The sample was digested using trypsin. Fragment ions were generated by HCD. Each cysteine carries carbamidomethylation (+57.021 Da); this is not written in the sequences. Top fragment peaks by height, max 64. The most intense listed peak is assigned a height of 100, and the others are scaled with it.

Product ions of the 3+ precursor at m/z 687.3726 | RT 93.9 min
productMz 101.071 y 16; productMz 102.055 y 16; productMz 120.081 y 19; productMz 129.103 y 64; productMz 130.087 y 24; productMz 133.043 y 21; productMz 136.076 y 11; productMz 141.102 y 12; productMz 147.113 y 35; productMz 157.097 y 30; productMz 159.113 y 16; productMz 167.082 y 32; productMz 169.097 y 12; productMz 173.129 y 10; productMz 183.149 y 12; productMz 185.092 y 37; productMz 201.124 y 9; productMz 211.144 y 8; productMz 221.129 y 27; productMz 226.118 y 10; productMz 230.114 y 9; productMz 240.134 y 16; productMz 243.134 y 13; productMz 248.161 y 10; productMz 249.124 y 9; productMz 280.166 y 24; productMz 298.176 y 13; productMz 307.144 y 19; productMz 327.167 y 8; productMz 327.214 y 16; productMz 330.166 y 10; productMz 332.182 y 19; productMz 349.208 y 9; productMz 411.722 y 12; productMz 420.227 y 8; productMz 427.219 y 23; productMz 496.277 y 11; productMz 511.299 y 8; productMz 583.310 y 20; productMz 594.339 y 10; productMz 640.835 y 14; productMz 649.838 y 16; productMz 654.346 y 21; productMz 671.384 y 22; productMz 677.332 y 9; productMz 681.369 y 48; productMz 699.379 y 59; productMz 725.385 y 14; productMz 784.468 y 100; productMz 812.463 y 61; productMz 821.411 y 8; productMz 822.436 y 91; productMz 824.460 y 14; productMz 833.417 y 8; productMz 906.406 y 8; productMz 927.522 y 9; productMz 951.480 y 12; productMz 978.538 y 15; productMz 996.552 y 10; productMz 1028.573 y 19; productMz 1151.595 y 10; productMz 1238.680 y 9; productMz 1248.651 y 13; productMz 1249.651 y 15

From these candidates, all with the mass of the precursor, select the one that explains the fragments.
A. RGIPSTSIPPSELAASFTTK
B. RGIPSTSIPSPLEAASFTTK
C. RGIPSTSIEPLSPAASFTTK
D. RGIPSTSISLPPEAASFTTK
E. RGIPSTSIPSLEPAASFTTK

Pick E, RGIPSTSIPSLEPAASFTTK. b and y ion matches: 14 for A, 15 for B, 16 for C, 14 for D and 19 for E.

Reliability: 0.99
Peak assignments:
102.055  imm(E)
120.081  imm(F)
129.103  y1-H2O
130.087  y1-NH3
141.102  internal-PA-CO
147.113  y1
157.097  internal-PS-CO
167.082  internal-PS-H2O
169.097  internal-PA
173.129  internal-SI-CO
183.149  internal-IP-CO
185.092  internal-PS
201.124  internal-SI
211.144  internal-IP
221.129  internal-FT-CO
230.114  internal-AAS
240.134  internal-PAA
243.134  internal-LE
248.161  y2
249.124  internal-FT
280.166  internal-IPS-H2O
298.176  internal-IPS
327.167  internal-PAAS
327.214  b3
330.166  internal-SLE
332.182  y3-NH3
349.208  y3
411.722  y8 2+
427.219  internal-PSLE
496.277  y4
511.299  b5
583.310  y5
594.339  b6-H2O
654.346  y6
671.384  a7
681.369  y13 2+
699.379  b7
725.385  y7
784.468  a8
812.463  b8
822.436  y8
951.480  y9
978.538  b10-H2O
996.552  b10
1151.595  y11
1238.680  b12
1248.651  y12
1249.651  y12 isotope